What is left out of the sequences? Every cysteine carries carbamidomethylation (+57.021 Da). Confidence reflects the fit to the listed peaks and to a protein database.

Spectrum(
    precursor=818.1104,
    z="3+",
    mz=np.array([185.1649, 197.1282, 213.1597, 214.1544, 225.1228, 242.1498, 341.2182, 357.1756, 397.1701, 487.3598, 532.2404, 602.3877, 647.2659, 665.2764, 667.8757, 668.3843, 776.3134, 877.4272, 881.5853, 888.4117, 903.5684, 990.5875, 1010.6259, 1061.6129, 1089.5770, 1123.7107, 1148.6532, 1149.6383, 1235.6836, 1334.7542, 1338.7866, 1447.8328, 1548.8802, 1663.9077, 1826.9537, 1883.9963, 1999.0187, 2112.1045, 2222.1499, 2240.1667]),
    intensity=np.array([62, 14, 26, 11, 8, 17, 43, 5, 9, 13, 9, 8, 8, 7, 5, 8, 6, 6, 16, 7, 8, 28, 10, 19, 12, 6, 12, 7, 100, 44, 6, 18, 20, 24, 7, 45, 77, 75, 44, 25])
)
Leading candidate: VIQLDGYDTLVSSASSTLDKLVK (confidence 99%)
Modified residues: none; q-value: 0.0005; Protein match: VWFA domain-containing protein (NEMVEDRAFT_v1g202566, A7RV23); Position in protein: 415-437; Taxon: Nematostella vectensis
Peak assignments: a2 = 185.1649 | b2 = 213.1597 | internal IQ-CO = 214.1544 | internal IQ = 242.1498 | b3 = 341.2182 | internal QLD = 357.1756 | y4 = 487.3598 | y5 = 602.3877 | y13^2+ = 667.8757 | y9 = 990.5875 | y10 = 1061.6129 | y11 = 1148.6532 | y12 = 1235.6836 | y13 = 1334.7542 | y14 = 1447.8328 | y15 = 1548.8802 | y16 = 1663.9077 | y18 = 1883.9963 | y19 = 1999.0187 | y20 = 2112.1045 | y21-H2O = 2222.1499 | y21 = 2240.1667

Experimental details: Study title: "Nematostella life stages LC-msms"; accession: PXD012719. Taxonomy: Nematostella vectensis. The digesting enzyme was trypsin. Mass spectrometer: Q Exactive. Charge deconvolution was applied to those fragments whose charge was readable.